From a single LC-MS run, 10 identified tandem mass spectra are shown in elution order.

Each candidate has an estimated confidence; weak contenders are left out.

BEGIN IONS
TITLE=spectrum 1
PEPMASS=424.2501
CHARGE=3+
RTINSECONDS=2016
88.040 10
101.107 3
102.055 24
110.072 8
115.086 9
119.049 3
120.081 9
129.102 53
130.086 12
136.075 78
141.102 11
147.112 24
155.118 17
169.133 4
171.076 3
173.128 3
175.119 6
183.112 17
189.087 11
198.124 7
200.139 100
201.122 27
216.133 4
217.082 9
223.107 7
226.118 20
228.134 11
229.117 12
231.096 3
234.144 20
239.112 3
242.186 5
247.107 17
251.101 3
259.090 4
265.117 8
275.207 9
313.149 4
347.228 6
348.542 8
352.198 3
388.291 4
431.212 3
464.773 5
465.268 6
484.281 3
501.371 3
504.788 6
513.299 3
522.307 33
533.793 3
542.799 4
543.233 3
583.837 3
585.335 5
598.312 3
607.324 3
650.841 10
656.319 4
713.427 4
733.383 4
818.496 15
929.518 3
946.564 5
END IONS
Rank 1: NIPQSTEILKK
How sure: 0.99
Not ruled out: none close
PTMs: none
Protein: Proteasome assembly chaperone 1 (PSMG1, O95456)
Protein positions: 265-275
What each peak is: 200.139 a_2+; 129.102 y_1-H2O+; 522.307 y_9++; 147.112 y_1+; 102.055 imm E; 818.496 y_7+; 130.086 y_1-NH3+; 228.134 b_2+; 275.207 y_2+; 348.542 y_9+++; 465.268 y_8-NH3++; 946.564 y_8+; 464.773 y_8-H2O++; 388.291 y_3+; 313.149 internal PQS; 656.319 internal PQSTEI; 431.212 internal STEI; 513.299 y_9-H2O++; 501.371 y_4+; 101.107 imm K

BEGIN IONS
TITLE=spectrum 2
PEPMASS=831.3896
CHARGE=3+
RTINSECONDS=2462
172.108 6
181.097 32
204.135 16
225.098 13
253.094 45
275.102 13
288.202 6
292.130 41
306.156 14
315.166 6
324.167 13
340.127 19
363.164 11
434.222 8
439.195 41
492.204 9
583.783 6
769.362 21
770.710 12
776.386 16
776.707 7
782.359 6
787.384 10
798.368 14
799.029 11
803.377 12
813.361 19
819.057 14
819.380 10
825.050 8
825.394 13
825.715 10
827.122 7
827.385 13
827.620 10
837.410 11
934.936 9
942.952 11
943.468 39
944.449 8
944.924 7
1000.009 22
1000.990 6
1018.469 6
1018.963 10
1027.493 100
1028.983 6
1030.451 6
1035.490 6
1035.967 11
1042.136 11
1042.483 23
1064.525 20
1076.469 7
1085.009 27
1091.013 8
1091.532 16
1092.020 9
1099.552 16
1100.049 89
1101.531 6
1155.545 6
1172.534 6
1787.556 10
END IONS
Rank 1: VSHDPFAQQRPYENFQNTEGK
How sure: 0.90
Not ruled out: none close
PTMs: none
Protein: Receptor-interacting serine/threonine-protein kinase 1 (RIPK1, Q13546)
Protein positions: 415-435
What each peak is: 1027.493 y_17++; 439.195 b_4+; 1085.009 y_18++; 769.362 b_13-H2O++; 340.127 internal SHD; 204.135 y_2+; 306.156 b_3-H2O+; 798.368 y_20+++; 324.167 b_3+; 825.394 prec-H2O+++; 825.715 prec-NH3+++; 434.222 y_4+; 583.783 b_10++; 315.166 y_3-H2O+

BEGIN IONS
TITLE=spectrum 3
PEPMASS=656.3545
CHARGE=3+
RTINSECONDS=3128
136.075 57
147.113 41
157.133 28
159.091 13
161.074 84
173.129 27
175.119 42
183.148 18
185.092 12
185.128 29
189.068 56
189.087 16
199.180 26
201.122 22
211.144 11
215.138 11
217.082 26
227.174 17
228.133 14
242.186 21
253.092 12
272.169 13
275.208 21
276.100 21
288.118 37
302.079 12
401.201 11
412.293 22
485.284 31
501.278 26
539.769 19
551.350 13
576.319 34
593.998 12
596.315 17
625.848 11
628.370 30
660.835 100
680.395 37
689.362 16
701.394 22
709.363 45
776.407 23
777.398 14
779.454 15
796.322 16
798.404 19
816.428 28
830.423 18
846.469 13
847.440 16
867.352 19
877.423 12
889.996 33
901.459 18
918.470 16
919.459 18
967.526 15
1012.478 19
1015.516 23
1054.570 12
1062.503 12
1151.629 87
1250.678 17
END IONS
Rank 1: GMSEALKVPSSTVEYLKK
How sure: 0.99
Not ruled out: none close
PTMs: none
Protein: Mth938 domain-containing protein (AAMDC, Q9H7C9)
Protein positions: 70-87
What each peak is: 1151.629 y_10+; 161.074 a_2+; 136.075 imm Y; 189.068 b_2+; 147.113 y_1+; 680.395 y_5+; 288.118 internal SEA; 576.319 y_10++; 889.996 y_16++; 816.428 b_8+; 412.293 internal ALKV; 276.100 b_3+; 275.208 y_2+; 798.404 b_8-H2O+; 1250.678 y_11+; 779.454 y_6+; 846.469 y_15++; 551.350 y_4+; 1054.570 y_9+; 625.848 y_11++; 401.201 internal SEAL

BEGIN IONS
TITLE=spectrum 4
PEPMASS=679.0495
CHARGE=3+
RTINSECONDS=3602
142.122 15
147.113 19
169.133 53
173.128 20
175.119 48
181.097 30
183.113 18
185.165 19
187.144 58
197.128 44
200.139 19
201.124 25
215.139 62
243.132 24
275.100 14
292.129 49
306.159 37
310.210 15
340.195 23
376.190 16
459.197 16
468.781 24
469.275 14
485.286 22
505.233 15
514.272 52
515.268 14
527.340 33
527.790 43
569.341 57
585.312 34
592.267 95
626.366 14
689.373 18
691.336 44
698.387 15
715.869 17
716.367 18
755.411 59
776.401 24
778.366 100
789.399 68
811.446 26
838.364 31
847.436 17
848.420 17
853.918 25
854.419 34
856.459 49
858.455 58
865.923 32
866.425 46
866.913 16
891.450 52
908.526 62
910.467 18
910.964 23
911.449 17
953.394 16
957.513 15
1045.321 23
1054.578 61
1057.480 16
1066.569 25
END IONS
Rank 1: VRELQGQIAAITGIAPGGQR
How sure: 0.90
Not ruled out: none close
PTMs: none
Protein: Ubiquitin thioesterase OTU1 (YOD1, Q5VVQ6)
Protein positions: 69-88
What each peak is: 755.411 y_8+; 514.272 y_5+; 856.459 y_9+; 175.119 y_1+; 585.312 y_6+; 811.446 b_7+; 485.286 y_10++; 698.387 y_7+; 626.366 b_5+

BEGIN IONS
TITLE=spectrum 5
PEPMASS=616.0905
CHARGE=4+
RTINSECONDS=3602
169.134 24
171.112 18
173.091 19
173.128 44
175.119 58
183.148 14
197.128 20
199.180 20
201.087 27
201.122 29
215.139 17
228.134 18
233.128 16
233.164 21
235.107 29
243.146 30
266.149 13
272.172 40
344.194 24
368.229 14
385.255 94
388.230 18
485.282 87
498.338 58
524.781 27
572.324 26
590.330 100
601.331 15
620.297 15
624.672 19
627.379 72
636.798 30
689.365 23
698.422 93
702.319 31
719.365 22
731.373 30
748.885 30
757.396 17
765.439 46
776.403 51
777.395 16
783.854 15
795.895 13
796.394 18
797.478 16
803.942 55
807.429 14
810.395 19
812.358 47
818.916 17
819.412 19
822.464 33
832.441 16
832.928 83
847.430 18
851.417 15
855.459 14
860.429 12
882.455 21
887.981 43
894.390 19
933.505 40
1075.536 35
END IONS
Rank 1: KQFSVPPAPTRPSCPAVAEIPLR
How sure: 0.90
Not ruled out: none close
PTMs: none
Protein: Kinesin-like protein KIF2C (KIF2C, Q99661)
Protein positions: 141-163
What each peak is: 590.330 b_5+; 385.255 y_3+; 698.422 y_6+; 832.928 b_16++; 627.379 y_5+; 498.338 y_4+; 175.119 y_1+; 803.942 y_15++; 887.981 y_17++; 748.885 b_14++; 235.107 internal FS; 201.087 internal AE; 572.324 b_5-H2O+; 169.134 internal VP-CO; 344.194 b_6++; 882.455 b_17++; 197.128 internal VP; 624.672 y_18+++; 173.091 internal AE-CO; 171.112 internal AV; 797.478 y_7+; 855.459 b_8+; 368.229 y_3-NH3+; 266.149 internal PPA

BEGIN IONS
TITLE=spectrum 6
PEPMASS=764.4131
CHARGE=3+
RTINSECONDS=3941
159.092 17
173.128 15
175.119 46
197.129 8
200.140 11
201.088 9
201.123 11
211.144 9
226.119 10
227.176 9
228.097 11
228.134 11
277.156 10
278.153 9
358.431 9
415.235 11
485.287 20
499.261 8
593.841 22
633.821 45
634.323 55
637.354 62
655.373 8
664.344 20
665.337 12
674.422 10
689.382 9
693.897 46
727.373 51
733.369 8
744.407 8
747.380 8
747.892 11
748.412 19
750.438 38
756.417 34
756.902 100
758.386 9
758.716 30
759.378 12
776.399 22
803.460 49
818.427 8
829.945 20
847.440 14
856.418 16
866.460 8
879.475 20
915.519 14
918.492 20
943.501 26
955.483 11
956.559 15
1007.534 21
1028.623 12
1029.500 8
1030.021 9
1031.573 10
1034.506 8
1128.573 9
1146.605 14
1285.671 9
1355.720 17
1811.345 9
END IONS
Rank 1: DVIRRPTFVPQWYVQQMK
How sure: 0.90
Not ruled out: none close
PTMs: none
Protein: Zinc finger CCCH-type antiviral protein 1 (ZC3HAV1, Q7Z2W4)
Protein positions: 678-695
What each peak is: 727.373 y_11++; 943.501 b_15++; 1007.534 b_16++; 879.475 b_14++; 829.945 b_13++; 748.412 b_12++; 159.092 imm W; 278.153 y_2+; 655.373 b_11++

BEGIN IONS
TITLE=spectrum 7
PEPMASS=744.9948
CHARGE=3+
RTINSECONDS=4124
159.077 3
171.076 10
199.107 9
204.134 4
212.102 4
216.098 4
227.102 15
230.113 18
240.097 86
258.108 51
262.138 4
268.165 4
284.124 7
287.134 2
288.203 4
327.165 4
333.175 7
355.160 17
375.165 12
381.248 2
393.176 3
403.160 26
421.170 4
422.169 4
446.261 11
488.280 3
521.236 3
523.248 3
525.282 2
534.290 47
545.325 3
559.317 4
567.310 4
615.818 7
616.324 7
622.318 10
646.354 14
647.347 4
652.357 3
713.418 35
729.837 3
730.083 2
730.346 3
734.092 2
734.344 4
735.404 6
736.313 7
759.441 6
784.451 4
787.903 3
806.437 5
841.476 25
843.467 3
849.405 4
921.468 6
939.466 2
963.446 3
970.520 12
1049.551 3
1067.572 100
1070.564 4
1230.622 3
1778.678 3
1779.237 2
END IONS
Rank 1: TGGAYGEDLGADYNLSQVCDGK
How sure: 0.90
Not ruled out: none close
PTMs: none
Protein: Fatty acid synthase (FASN, P49327)
Protein positions: 2450-2471
What each peak is: 216.098 b_3+; 422.169 y_4+; 849.405 y_8+; 204.134 y_2+; 963.446 y_9+; 521.236 y_5+; 159.077 b_2+; 287.134 b_4+

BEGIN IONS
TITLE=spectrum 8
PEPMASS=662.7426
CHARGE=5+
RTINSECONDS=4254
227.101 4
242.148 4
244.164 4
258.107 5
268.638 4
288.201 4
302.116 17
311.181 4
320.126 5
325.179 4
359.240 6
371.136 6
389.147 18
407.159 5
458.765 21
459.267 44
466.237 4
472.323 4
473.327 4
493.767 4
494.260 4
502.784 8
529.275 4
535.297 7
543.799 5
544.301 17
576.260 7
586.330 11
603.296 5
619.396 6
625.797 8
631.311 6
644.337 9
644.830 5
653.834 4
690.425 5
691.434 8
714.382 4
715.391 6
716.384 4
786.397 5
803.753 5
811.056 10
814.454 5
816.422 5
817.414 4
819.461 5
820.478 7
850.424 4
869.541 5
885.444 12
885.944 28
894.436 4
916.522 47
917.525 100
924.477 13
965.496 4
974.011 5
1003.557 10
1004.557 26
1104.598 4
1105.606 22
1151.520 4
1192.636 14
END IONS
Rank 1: QRHNITLLWDREVADVLVDGYNVHYGAR
How sure: 0.90
Not ruled out: none close
PTMs: none
Protein: Mitochondrial disaggregase (CLPB, Q9H078)
Protein positions: 593-620
What each peak is: 924.477 b_15++; 625.797 y_11++; 576.260 y_10++; 603.296 y_5+; 974.011 b_16++; 1151.520 y_10+; 325.179 b_5++; 268.638 b_4++; 466.237 y_4+; 965.496 b_16-NH3++

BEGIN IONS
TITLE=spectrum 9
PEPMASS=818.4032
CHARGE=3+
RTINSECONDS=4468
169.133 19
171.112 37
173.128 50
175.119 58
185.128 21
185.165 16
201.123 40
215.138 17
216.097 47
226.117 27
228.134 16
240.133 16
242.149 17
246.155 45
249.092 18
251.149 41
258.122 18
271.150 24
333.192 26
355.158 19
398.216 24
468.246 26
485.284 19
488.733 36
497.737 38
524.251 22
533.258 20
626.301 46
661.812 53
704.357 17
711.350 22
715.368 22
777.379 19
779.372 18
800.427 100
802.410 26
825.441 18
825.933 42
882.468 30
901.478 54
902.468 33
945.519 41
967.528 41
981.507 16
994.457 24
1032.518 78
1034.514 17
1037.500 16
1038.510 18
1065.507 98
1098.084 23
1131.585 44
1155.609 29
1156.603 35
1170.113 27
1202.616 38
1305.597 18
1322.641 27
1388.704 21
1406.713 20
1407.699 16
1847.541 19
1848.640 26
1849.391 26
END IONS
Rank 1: NRPPGAADNTAWAVMTPQELWK
How sure: 0.90
Not ruled out: none close
PTMs: none
Protein: Clustered mitochondria protein homolog (CLUH, O75153)
Protein positions: 875-896
What each peak is: 800.427 y_6+; 1065.507 b_11+; 1032.518 y_8+; 901.478 y_7+; 661.812 b_13++; 216.097 internal NT; 626.301 b_12++; 1131.585 y_9+; 1202.616 y_10+; 497.737 b_10++; 171.112 internal AV; 488.733 b_10-H2O++; 1322.641 b_13+; 226.117 internal PQ; 333.192 y_2+; 468.246 internal PQEL; 271.150 b_2+; 994.457 b_10+; 711.350 b_14++; 524.251 b_11-H2O++; 1388.704 y_11+; 533.258 b_11++; 355.158 internal PQE; 1305.597 b_13-NH3+; 779.372 b_8+; 258.122 internal AW; 1034.514 y_19-H2O++

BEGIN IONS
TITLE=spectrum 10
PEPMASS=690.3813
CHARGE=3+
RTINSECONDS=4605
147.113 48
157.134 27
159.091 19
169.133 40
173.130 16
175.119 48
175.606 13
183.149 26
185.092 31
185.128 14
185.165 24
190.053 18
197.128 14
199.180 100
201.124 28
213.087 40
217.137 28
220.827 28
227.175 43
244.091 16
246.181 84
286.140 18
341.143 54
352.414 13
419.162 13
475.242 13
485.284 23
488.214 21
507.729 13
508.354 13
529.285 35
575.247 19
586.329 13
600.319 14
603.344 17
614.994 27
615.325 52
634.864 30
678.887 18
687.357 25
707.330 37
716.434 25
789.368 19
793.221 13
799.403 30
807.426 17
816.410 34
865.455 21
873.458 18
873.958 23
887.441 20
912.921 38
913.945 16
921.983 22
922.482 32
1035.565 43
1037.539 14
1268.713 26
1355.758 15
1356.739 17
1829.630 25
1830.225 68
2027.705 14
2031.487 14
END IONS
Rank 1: ILPDQFSPLNEVLKNDVK
How sure: 0.99
Not ruled out: none close
PTMs: none
Protein: DmX-like protein 1 (DMXL1, Q9Y485)
Protein positions: 3007-3024
What each peak is: 199.180 a_2+; 246.181 y_2+; 341.143 internal PDQ; 615.325 y_16+++ 13C; 147.113 y_1+; 227.175 b_2+; 922.482 y_16++ 13C; 634.864 y_11++; 614.994 y_16+++; 1268.713 y_11+; 716.434 y_6+; 873.958 y_15++ 13C; 921.983 y_16++; 488.214 internal PDQF; 575.247 internal PDQFS; 873.458 y_15++; 603.344 y_5+; 807.426 y_14-NH3++; 1355.758 y_12+; 586.329 y_10++

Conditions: The sample derives from Homo sapiens. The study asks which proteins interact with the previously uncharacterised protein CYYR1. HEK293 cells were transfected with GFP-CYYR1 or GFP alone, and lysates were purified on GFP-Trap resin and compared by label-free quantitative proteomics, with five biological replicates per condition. Sample conditions: strain: HEK293; material: cell lysate; extract: GFP-Trap affinity pull-down. Peptides were produced with trypsin as the protease. MS instrument: Q Exactive HF-X | fragmentation: HCD.